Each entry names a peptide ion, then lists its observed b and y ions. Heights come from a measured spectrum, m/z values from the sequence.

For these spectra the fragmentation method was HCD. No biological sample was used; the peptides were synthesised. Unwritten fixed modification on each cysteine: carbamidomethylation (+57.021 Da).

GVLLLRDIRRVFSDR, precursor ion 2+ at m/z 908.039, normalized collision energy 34
175.119;83 y1
270.181;7 b3
290.146;2 y2
383.265;5 b4
623.315;2 y5
652.450;10 b6
763.470;6 b13++
767.477;27 b7
820.983;100 b14++
829.994;14 y13++
1036.663;2 b9
1525.932;2 b13
1640.959;7 b14

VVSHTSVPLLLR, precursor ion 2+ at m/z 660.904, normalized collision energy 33
175.119;26 y1
199.144;17 b2
286.176;3 b3
288.203;6 y2
401.287;4 y3
423.235;14 b4
518.319;33 y9++
524.283;14 b5
561.835;48 y10++
611.424;55 y5
710.383;3 b7
710.492;17 y6
797.524;75 y7
807.436;2 b8
898.572;100 y8
1035.631;10 y9
1122.663;32 y10
1221.731;2 y11

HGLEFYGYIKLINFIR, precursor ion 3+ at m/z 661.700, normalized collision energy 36
175.119;19 y1
195.088;27 b2
288.203;2 y2
308.172;9 b3
374.177;2 b6++
402.687;2 b7++
435.271;7 y3
437.214;15 b4
452.292;12 y7++
549.314;29 y4
584.283;28 b5
618.877;2 y10++
661.351;5 b11++
662.398;68 y5
700.408;4 y11++
747.346;11 b6
775.482;100 y6
804.367;53 b7
838.464;5 y13++
903.577;74 y7
967.431;37 b8
1016.661;26 y8
1080.515;14 b9
1179.725;5 y9
1236.746;16 y10
1399.810;6 y11

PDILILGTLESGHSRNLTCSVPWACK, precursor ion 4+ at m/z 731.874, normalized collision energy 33
147.113;13 y1
213.087;100 b2
307.143;36 y2
326.171;73 b3
331.160;8 y5++
378.181;25 y3
439.255;36 b4
552.339;16 b5
564.260;8 y4
620.626;1 y16+++
661.313;86 y5
665.423;4 b6
701.335;2 y18+++
722.445;2 b7
735.018;2 y19+++
746.363;2 y12++
754.025;4 y20+++
760.381;4 y6
789.879;5 y13++
823.492;1 b8
829.414;4 y22+++
847.413;5 y7
858.409;5 y14++
873.451;1 b24+++
886.920;7 y15++
930.436;15 y16++
994.957;13 y17++
1007.444;5 y8
1051.499;8 y18++
1102.023;3 y19++
1108.491;4 y9
1130.534;15 y20++
1187.076;8 y21++
1221.575;1 y10
1243.618;3 y22++

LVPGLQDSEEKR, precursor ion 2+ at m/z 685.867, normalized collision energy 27
175.119;1 y1
213.160;3 b2
303.214;1 y2
502.754;1 y8++
531.265;1 y9++
579.791;100 y10++
629.325;2 y11++
648.331;2 y5
763.358;1 y6
891.417;2 y7
1004.501;1 y8
1061.522;1 y9
1158.575;8 y10

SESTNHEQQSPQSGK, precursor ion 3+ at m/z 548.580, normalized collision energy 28
147.113;1 y1
204.134;1 y2
217.082;25 b2
258.642;2 y5++
291.166;4 y3
302.158;1 y6++
304.114;2 b3
393.157;1 b7++
419.225;1 y4
430.217;1 y8++
457.186;1 b8++
516.278;13 y5
521.215;2 b9++
563.268;4 y10++
564.731;1 b10++
603.310;7 y6
620.289;5 y11++
670.813;9 y12++
714.329;100 y13++
731.368;3 y7
778.850;4 y14++
785.306;1 b7
859.427;2 y8
913.365;2 b8
988.469;2 y9
1041.423;1 b9
1125.528;1 y10

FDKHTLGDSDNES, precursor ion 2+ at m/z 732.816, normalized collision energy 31
106.050;11 y1
235.092;6 y2
263.103;14 b2
349.135;12 y3
391.198;7 b3
457.722;11 b8++
501.238;9 b9++
528.257;14 b4
551.194;6 y5
558.751;56 b10++
601.768;18 y11++
615.773;99 b11++
629.304;40 b5
659.281;4 y12++
680.294;100 b12++
723.243;12 y7
742.388;38 b6
799.410;14 b7
836.327;10 y8
914.437;35 b8
1001.469;10 b9
1074.433;7 y10
1116.496;32 b10
1230.539;31 b11

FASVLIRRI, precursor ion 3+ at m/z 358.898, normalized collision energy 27
132.102;1 y1
219.113;4 b2
222.656;1 y3++
279.198;1 y4++
288.203;1 y2
306.145;1 b3
335.740;2 y5++
385.274;4 y6++
428.790;69 y7++
444.304;1 y3
464.309;100 y8++
557.388;1 y4
670.472;1 y5

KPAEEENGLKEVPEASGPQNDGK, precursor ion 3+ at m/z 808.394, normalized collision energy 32
204.134;9 y2
433.204;7 y4
550.254;30 y11++
613.307;38 b11++
662.841;38 b12++
715.337;15 y7
802.369;19 y8
855.384;12 b8
873.406;18 y9
968.468;33 b9
1002.449;8 y10
1099.501;100 y11
1099.514;100 y21++
1148.040;11 y22++
1198.570;10 y12
1324.674;11 b12
1327.612;8 y13

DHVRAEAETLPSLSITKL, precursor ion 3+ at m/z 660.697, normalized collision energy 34
132.102;26 y1
253.093;35 b2
260.197;56 y2
290.154;7 b5++
352.162;9 b3
354.675;23 b6++
361.245;31 y3
390.193;25 b7++
429.768;34 y8++
454.715;62 b8++
474.329;8 y4
505.239;65 b9++
508.263;4 b4
561.361;24 y5
561.781;8 b10++
674.445;9 y6
708.342;18 b6
761.477;19 y7
779.379;22 b7
858.529;100 y8
860.947;6 b16++
908.422;51 b8
971.614;7 y9
1009.470;49 b9
1122.554;34 b10

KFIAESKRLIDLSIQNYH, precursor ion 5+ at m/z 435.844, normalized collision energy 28
156.077;100 y1
276.171;4 b2
281.124;3 y4++
319.140;15 y2
389.255;5 b3
433.183;25 y3
434.591;17 b11+++
460.292;4 b4
472.285;9 b12+++
501.296;9 b13+++
537.327;2 b9++
561.242;8 y4
589.334;5 b5
593.869;5 b10++
651.382;16 b11++
707.924;15 b12++
751.440;21 b13++

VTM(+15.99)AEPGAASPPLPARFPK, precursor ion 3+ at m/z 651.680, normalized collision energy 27
147.113;1 y1
201.123;9 b2
244.166;3 y2
358.216;3 y6++
419.196;6 b4
463.285;2 y8++
511.811;33 y9++
548.238;11 b5
555.327;5 y10++
590.846;2 y11++
654.875;9 y13++
702.313;1 b7
703.401;100 y14++
715.425;12 y6
767.922;12 y15++
773.350;2 b8
803.441;27 y16++
844.387;2 b9
876.959;21 y17++
925.562;10 y8
927.483;3 y18++
931.419;2 b10
1022.615;15 y9
1109.647;3 y10

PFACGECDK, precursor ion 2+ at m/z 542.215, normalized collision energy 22
147.113;4 y1
245.128;44 b2
316.166;14 b3
493.689;13 y8++
533.218;4 b5
608.234;4 y5
662.260;4 b6
768.265;19 y6
822.291;5 b7
839.302;100 y7
937.318;4 b8
986.371;42 y8